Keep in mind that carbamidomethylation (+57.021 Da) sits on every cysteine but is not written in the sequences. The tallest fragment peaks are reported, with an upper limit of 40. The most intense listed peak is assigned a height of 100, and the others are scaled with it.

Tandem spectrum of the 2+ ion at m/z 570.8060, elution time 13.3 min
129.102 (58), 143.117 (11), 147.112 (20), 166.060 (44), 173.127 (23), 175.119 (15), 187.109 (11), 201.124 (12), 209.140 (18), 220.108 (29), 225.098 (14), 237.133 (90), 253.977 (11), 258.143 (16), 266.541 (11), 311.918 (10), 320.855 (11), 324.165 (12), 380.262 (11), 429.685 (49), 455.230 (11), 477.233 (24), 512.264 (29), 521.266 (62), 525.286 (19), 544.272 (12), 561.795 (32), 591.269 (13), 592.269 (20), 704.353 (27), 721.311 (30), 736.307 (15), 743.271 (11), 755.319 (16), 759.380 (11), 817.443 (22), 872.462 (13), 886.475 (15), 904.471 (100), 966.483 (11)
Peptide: VHSIINGSGEK - 0.99
Elemental formula: C48H81N15O17
Precursor mass error: +3.5 ppm
Share of listed intensity explained: 59%
Bond coverage: 7 of 10
Taxon: Caenorhabditis elegans
Measured neutral mass: 1139.597 Da
Peaks accounted for: 129.102 is y1-H2O, 147.112 is y1, 173.127 is internal SI-CO, 201.124 is internal SI, 209.140 is a2, 225.098 is internal HS, 237.133 is b2, 258.143 is y2-H2O, 324.165 is b3, 477.233 is y5, 512.264 is y10-H2O++, 521.266 is y10++, 561.795 is precursor-H2O++, 591.269 is y6, 704.353 is y7, 817.443 is y8, 904.471 is y9

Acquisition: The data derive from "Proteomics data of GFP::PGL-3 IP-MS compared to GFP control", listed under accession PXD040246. The analysed material came from Caenorhabditis elegans. Experimental condition: material: embryos; treatment: heat stress (26 °C); extract: GFP-Trap immunoprecipitation. Proteins were digested with trypsin. MS instrument: Orbitrap Exploris 480 | fragmentation: HCD.